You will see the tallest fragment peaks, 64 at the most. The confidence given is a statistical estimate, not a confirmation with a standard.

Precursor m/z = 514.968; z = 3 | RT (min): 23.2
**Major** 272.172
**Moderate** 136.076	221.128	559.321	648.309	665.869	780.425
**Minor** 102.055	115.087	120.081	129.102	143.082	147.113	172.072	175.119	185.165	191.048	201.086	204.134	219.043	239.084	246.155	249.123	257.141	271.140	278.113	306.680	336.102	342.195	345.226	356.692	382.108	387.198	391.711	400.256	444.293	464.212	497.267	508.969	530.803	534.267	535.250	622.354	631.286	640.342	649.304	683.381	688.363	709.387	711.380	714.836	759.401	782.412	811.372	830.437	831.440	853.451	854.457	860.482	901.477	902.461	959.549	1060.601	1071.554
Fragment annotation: 147.113 [y1], 860.482 [y7], 959.549 [y8], 1060.601 [y9], 530.803 [y9++], 665.869 [y12++], 129.102 [y1-H2O], 185.165 [a2], 102.055 [immonium E]
First choice: VIGNVTVTDRVELK (90%)
Modified residues: none
Matched intensity: 10%
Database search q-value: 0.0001
Source protein: Polymer-forming cytoskeletal protein (Amuc_1454, B2UL03)
Protein's organism: Akkermansia muciniphila
Neutral mass: 1541.882 Da
Residues whose order the peaks leave open: V1-I2, G3-V5, T8-L13
Likely also present: DCYNFDPR, charge 2, m/z 515.21; its peaks: 175.119 [y1], 219.043 [b2], 272.172 [y2], 382.108 [b3], 387.198 [y3], 534.267 [y4], 648.309 [y5], 811.372 [y6]

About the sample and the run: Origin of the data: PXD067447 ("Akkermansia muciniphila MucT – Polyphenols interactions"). The sample is from Akkermansia muciniphila ATCC BAA-835. Protease: trypsin. Measured on Orbitrap Exploris 480 (HCD).